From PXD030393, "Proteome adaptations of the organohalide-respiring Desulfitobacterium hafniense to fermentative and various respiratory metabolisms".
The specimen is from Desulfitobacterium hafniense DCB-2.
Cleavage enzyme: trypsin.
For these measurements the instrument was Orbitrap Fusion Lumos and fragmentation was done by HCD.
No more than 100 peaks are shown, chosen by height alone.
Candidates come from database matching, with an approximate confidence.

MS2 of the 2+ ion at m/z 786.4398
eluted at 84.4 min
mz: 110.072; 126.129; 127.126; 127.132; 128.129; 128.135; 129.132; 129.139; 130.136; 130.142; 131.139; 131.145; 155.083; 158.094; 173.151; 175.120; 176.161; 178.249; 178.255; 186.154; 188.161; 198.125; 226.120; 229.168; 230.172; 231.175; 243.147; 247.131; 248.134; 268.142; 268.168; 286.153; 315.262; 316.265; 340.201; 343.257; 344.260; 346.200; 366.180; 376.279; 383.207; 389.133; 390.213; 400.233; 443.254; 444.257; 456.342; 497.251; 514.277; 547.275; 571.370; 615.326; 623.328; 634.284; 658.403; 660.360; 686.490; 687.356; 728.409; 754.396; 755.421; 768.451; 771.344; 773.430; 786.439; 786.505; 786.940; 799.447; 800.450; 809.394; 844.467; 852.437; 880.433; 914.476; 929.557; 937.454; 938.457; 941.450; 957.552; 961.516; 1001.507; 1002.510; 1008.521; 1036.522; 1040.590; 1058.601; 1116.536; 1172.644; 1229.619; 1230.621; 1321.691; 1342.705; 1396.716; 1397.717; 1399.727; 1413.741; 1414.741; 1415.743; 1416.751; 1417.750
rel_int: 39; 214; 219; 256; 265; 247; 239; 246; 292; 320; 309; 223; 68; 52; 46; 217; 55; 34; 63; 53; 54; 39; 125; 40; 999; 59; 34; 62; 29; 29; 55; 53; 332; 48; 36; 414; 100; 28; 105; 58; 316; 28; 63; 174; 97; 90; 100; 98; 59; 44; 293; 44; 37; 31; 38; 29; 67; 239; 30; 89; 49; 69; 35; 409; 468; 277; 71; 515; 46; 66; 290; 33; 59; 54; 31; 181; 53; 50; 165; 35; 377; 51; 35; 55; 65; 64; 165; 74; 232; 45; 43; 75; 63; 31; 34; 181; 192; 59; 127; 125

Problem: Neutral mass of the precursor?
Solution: Mass (neutral) 1570.865 Da, computed as (m/z − 1.00728) × 2.

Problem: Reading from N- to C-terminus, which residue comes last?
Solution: Arginine, i.e. R.

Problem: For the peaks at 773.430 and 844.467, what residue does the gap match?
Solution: The gap comes to 71.037. The residue that fits is alanine (A), residue mass 71.037.

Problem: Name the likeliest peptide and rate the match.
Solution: [TMT6plex]-ILDSDALTNPQR
Estimated confidence: 99%

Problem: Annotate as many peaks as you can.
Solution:
| m/z | ion |
|---|---|
| 126.129 | reporter |
| 127.126 | reporter |
| 127.132 | reporter |
| 128.129 | reporter |
| 128.135 | reporter |
| 129.132 | reporter |
| 129.139 | reporter |
| 130.136 | reporter |
| 130.142 | reporter |
| 131.139 | reporter |
| 131.145 | reporter |
| 158.094 | y1-NH3 |
| 175.120 | y1 |
| 198.125 | internal PQ-CO |
| 226.120 | internal PQ |
| 230.172 | intact tag |
| 231.175 | intact tag isotope |
| 286.153 | y2-NH3 |
| 315.262 | a1 |
| 316.265 | a1 isotope |
| 343.257 | b1 |
| 344.260 | b1 isotope |
| 383.207 | y3-NH3 |
| 389.133 | internal DSDA |
| 400.233 | y3 |
| 456.342 | b2 |
| 497.251 | y4-NH3 |
| 514.277 | y4 |
| 571.370 | b3 |
| 615.326 | y5 |
| 658.403 | b4 |
| 728.409 | y6 |
| 755.421 | b5-H2O |
| 773.430 | b5 |
| 786.439 | prec 2+ |
| 786.940 | prec 2+ isotope |
| 799.447 | y7 |
| 800.450 | y7 isotope |
| 844.467 | b6 |
| 914.476 | y8 |
| 929.557 | a7 |
| 957.552 | b7 |
| 1001.507 | y9 |
| 1002.510 | y9 isotope |
| 1040.590 | b8-H2O |
| 1058.601 | b8 |
| 1116.536 | y10 |
| 1172.644 | b9 |
| 1229.619 | y11 |
| 1230.621 | y11 isotope |

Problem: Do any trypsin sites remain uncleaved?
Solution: No.